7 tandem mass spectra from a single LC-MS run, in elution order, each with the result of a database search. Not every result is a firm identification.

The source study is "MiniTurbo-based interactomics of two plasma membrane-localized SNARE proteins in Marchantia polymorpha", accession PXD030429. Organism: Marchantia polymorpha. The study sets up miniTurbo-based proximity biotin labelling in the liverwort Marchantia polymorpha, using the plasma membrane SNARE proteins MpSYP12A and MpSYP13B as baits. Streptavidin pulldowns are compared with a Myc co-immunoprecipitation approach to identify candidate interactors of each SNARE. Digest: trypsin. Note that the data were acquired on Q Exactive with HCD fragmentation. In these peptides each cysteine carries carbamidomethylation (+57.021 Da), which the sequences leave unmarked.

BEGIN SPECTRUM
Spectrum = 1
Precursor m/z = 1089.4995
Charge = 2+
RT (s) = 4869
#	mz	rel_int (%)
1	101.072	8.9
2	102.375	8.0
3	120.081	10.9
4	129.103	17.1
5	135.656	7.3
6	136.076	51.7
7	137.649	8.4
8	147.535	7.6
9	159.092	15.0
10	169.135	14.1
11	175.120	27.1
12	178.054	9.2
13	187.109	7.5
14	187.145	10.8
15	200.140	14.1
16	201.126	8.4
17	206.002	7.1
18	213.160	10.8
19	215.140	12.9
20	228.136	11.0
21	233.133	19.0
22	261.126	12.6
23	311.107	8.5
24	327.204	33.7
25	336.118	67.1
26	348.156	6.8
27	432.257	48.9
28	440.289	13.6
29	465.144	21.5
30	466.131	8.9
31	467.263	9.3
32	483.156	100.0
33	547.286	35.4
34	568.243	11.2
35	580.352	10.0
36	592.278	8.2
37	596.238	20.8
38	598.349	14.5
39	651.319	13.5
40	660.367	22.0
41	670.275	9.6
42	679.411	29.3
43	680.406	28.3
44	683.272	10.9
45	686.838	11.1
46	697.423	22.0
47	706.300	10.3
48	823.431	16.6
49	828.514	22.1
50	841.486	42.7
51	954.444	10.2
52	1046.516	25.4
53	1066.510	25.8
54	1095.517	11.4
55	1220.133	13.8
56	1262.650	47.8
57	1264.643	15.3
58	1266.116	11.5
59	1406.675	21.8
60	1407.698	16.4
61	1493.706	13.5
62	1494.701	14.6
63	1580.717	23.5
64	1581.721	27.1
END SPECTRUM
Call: DGYM[+15.9949]ISSGSPVNEYIDSAVR picked at isotope +2
Estimated confidence: 0.99
Competing matches: none
Order taken from the database: D1-Y3, G8-S9, P10-V11, N12-E13, S17-V19
Ions assigned: y1+ = 175.120; y4+ = 432.257; y5+ = 547.286; y6+ = 660.367; y7+ = 823.431; y9+ = 1066.510; y11+ = 1262.650; y13+ = 1406.675; y14+ = 1493.706; b3+ = 336.118; b4+ = 483.156; b5+ = 596.238; b6+ = 683.272; b4-H2O+ = 465.144; b7-CH4SO+ = 706.300; a5+ = 568.243; int(M[+15.9949]I-CO) = 233.133; int(M[+15.9949]I) = 261.126; int(YM[+15.9949]) = 311.107; int(M[+15.9949]IS) = 348.156; Imm-Y = 136.076; y14+ 13C = 1494.701

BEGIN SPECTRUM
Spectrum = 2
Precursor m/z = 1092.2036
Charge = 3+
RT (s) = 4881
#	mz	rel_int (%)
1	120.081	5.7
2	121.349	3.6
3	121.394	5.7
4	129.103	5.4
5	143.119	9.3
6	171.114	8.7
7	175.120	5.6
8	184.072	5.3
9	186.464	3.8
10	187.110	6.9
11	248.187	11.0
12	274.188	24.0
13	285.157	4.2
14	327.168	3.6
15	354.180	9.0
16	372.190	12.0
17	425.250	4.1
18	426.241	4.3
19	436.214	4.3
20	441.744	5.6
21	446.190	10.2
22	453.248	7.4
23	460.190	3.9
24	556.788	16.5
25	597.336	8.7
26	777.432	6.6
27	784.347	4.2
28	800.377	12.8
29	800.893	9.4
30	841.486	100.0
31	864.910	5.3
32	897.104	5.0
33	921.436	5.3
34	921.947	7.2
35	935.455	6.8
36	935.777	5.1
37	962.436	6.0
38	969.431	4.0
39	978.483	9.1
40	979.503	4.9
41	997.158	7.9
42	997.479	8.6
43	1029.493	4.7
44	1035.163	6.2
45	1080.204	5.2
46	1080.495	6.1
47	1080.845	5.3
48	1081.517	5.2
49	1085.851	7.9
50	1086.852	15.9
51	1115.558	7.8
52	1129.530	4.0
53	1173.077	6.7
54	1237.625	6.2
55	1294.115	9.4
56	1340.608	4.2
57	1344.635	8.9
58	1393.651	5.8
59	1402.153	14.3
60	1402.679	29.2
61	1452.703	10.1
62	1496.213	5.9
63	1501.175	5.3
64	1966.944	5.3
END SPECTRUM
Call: GLNSVDTNQDFKLLEGSVEDTEERPPEVR picked at isotope +1
Estimated confidence: 0.98
Competing matches: none
Order taken from the database: G1-L2, N8-Q9, F11-L13, G16-D20, T21-E22, E23-R24, P25-E27
Ions assigned: y1+ = 175.120; y2+ = 274.188; y5+ = 597.336; y7++ = 441.744; y9++ = 556.788; y14++ = 800.377; y15++ = 864.910; y16++ = 921.436; y19++ = 1115.558; y20++ = 1173.077; y22++ = 1294.115; y23++ = 1344.635; y24++ = 1402.153; y26+++ = 997.158; y27+++ = 1035.163; b2+ = 171.114; b3+ = 285.157; b4+ = 372.190; b20++ = 1081.517; y24-NH3++ = 1393.651; b4-H2O+ = 354.180; b5-H2O+ = 453.248; b8-NH3+ = 784.347; a2+ = 143.119; prec-H2O+++ = 1085.851; Imm-F = 120.081

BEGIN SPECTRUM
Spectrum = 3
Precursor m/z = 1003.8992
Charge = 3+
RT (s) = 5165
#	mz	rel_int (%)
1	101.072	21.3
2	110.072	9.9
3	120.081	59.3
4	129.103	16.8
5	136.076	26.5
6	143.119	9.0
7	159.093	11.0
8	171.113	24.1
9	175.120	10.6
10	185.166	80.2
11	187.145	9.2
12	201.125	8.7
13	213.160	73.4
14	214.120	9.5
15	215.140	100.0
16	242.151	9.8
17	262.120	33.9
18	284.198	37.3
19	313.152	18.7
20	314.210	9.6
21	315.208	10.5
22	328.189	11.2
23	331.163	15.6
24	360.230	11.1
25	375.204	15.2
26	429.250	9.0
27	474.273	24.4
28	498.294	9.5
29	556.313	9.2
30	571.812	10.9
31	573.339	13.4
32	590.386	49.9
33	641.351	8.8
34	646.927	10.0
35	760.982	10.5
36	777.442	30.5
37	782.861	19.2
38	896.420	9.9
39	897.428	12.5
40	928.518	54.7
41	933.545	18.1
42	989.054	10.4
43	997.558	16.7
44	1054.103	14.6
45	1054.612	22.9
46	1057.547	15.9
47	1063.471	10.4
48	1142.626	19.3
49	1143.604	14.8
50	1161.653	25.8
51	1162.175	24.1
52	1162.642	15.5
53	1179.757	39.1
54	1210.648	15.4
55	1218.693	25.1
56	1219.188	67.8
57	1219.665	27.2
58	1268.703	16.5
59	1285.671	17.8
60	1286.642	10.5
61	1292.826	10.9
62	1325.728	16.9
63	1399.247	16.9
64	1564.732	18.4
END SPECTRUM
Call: VLFNVN[+0.9840]SQLQTEDIDIPLTQIRPVKK
Estimated confidence: 0.75
Competing matches: VLFNVNSQLQTEDIDIPLTQIRPVKK picked at isotope +1 (confidence 0.10)
Protein: F-ATPase gamma subunit (Mp_5g19870, A0AAF6BK76)
Species: Marchantia polymorpha
Ions assigned (best match): y10+ = 1179.757; y10++ = 590.386; y11+ = 1292.826; y11++ = 646.927; y13++ = 760.982; y16++ = 933.545; y17++ = 997.558; y18++ = 1054.103; y20++ = 1161.653; y21++ = 1219.188; y22++ = 1268.703; y23++ = 1325.728; y24++ = 1399.247; b2+ = 213.160; b3+ = 360.230; b4+ = 474.273; b5+ = 573.339; y1-H2O+ = 129.103; y17-NH3++ = 989.054; y21-NH3++ = 1210.648; b5-NH3+ = 556.313; a2+ = 185.166; int(LT-CO) = 187.145; int(NV) = 214.120; int(LT) = 215.140; int(QL) = 242.151; int(FN) = 262.120; int(LFN) = 375.204; Imm-Q = 101.072; Imm-F = 120.081; y18++ 13C = 1054.612

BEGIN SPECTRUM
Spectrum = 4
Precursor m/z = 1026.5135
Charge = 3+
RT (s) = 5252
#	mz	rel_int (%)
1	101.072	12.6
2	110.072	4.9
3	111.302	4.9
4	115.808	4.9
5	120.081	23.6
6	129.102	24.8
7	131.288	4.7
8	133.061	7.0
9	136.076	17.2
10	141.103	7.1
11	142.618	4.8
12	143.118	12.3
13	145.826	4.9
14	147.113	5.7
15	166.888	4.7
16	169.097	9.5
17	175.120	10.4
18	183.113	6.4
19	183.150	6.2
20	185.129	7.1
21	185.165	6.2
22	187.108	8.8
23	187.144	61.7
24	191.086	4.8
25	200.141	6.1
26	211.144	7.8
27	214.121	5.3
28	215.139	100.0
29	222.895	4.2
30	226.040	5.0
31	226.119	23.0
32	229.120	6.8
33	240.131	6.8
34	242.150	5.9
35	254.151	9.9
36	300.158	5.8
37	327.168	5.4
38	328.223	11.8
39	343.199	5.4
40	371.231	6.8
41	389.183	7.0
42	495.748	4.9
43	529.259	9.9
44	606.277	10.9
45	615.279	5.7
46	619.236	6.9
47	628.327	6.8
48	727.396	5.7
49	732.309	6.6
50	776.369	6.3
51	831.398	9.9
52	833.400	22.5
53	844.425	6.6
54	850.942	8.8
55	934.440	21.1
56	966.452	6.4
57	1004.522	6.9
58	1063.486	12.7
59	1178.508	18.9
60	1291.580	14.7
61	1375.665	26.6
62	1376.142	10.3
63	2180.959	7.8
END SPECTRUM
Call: TILPQYDDIVKDEGVVLDETGGINEESK picked at isotope +1
Estimated confidence: 0.80
Competing matches: TILPQ[+0.9840]YDDIVKDEGVVLDETGGINEESK (confidence 0.10)
Protein: SART-1 family protein DOT2 (AXG93_4776s1070, A0A176VUA6)
Species: Marchantia polymorpha
Ions assigned (best match): y1+ = 147.113; y5+ = 606.277; y7+ = 776.369; y8+ = 833.400; y9+ = 934.440; y10+ = 1063.486; y11+ = 1178.508; y12+ = 1291.580; b2+ = 215.139; b3+ = 328.223; y1-H2O+ = 129.102; a2+ = 187.144; int(LP-CO) = 183.150; int(LP) = 211.144; int(PQ) = 226.119; int(VKD) = 343.199; int(PQY) = 389.183; int(PQYDD) = 619.236; Imm-Q = 101.072; Imm-Y = 136.076

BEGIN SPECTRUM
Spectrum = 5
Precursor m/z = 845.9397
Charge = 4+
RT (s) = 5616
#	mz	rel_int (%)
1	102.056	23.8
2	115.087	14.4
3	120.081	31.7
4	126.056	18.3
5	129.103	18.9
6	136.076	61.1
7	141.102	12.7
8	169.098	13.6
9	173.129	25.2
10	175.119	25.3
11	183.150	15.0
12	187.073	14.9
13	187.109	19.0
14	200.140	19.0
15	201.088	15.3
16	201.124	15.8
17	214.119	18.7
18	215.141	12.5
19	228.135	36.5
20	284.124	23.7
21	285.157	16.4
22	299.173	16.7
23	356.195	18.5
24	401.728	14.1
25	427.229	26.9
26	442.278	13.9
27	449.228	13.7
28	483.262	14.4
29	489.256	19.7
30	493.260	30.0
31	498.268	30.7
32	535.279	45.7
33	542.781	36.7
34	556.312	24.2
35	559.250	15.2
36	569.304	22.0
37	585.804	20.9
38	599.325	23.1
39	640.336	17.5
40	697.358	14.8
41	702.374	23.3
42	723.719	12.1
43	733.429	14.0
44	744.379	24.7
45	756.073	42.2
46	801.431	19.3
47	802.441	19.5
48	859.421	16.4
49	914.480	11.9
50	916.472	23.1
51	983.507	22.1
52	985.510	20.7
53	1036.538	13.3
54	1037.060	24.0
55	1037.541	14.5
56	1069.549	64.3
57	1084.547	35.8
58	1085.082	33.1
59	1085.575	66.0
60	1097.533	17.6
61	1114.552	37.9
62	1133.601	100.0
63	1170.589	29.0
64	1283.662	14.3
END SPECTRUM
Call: INAKEPFNAEPPPSALVASYITPIDMFYKR picked at isotope +1
Estimated confidence: 0.90
Competing matches: none
Order taken from the database: I1-N2, K4-E5, P6-N8, P13-Y20, P23-I24, M26-K29
Ions assigned: y1+ = 175.119; y5+ = 744.379; y6+ = 859.421; y8+ = 1069.549; y8++ = 535.279; y9+ = 1170.589; y9++ = 585.804; y10+ = 1283.662; y18++ = 1036.538; y19++ = 1085.082; y19+++ = 723.719; y20++ = 1133.601; y20+++ = 756.073; b2+ = 228.135; b3+ = 299.173; b5+ = 556.312; b8+ = 914.480; b9+ = 985.510; b9++ = 493.260; b10+ = 1114.552; b8-NH3++ = 449.228; b10-NH3+ = 1097.533; a2+ = 200.140; int(AE) = 201.088; int(IT) = 215.141; int(PFNAE) = 559.250; Imm-E = 102.056; Imm-F = 120.081; Imm-Y = 136.076; y19++ 13C = 1085.575

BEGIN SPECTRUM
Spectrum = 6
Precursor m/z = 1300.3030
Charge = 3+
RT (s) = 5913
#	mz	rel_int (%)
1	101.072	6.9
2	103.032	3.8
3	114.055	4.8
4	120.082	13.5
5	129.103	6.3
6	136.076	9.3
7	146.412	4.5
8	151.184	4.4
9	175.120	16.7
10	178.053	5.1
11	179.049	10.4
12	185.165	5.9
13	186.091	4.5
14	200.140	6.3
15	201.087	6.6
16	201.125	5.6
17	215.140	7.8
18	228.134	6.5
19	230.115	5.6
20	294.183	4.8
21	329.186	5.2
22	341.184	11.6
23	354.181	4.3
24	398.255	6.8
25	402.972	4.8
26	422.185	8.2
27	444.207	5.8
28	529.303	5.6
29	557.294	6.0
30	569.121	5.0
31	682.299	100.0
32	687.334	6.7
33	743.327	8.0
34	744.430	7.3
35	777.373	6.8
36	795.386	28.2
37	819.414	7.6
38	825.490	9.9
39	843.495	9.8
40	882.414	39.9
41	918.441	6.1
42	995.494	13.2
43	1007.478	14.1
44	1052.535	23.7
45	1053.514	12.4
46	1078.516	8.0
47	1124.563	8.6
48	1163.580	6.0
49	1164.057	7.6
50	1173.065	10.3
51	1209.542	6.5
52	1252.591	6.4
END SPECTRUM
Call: VTLNTPTGQSVIDVDDDVYILDAAEEAGLSLPYSCR picked at isotope +2
Estimated confidence: 0.90
Competing matches: none
Protein: Ferredoxin (AXG93_1502s1250, A0A176WFG5)
Species: Marchantia polymorpha
Order taken from the database: V1-T2, L3-T5, P6-E25, E26-A27, P32-Y33, S34-C35
Ions assigned: y1+ = 175.120; y3+ = 422.185; y5+ = 682.299; y6+ = 795.386; y7+ = 882.414; y8+ = 995.494; y9+ = 1052.535; y11+ = 1252.591; b2+ = 201.125; b5+ = 529.303; y6-H2O+ = 777.373; int(LN-CO) = 200.140; int(AE) = 201.087; int(TL) = 215.140; int(LN) = 228.134; int(TLN) = 329.186; Imm-Q = 101.072; Imm-Y = 136.076

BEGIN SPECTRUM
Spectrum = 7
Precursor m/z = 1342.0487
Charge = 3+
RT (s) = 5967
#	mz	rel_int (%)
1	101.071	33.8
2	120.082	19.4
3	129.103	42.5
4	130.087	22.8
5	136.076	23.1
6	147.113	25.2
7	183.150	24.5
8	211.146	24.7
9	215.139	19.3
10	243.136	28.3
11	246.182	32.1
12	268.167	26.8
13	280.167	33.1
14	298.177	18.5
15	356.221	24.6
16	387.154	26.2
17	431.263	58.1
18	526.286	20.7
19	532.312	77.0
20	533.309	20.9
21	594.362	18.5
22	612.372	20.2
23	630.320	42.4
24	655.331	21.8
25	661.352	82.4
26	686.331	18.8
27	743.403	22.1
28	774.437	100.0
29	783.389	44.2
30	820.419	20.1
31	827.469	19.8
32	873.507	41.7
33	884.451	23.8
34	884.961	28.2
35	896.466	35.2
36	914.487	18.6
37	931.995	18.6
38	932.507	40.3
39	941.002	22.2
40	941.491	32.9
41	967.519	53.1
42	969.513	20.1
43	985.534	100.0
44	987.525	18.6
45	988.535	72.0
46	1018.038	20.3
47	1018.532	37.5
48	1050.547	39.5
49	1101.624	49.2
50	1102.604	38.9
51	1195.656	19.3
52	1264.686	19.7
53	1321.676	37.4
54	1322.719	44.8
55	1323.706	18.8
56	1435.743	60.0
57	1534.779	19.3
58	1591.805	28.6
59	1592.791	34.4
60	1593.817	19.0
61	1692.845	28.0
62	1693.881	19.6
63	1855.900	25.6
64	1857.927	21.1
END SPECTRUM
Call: ELLKQSQSAPLSVEEQIATIYTGVNGYLDVLETGQVK picked at isotope +3
Estimated confidence: 0.98
Competing matches: none
Order taken from the database: E1-L2, K4-Q5, S6-Q7, P10-L11, S12-E15, A18-V24, N25-G26, G34-Q35
Ions assigned: y1+ = 147.113; y2+ = 246.182; y4+ = 431.263; y5+ = 532.312; y6+ = 661.352; y7+ = 774.437; y8+ = 873.507; y9+ = 988.535; y10+ = 1101.624; y11+ = 1264.686; y13+ = 1435.743; b2+ = 243.136; b3+ = 356.221; b5+ = 612.372; b7+ = 827.469; b8+ = 914.487; b9+ = 985.534; b11+ = 1195.656; b15++ = 820.419; b16++ = 884.451; b17++ = 941.002; y1-H2O+ = 129.103; y1-NH3+ = 130.087; b5-H2O+ = 594.362; b5-NH3++ = 298.177; b9-H2O+ = 967.519; b17-H2O++ = 931.995; b17-NH3++ = 932.507; b19-H2O++ = 1018.038; b19-NH3++ = 1018.532; a2+ = 215.139; int(PL-CO) = 183.150; int(PL) = 211.146; int(EEQ) = 387.154; int(PLSVE) = 526.286; int(PLSVEE) = 655.331; Imm-Q = 101.071; Imm-Y = 136.076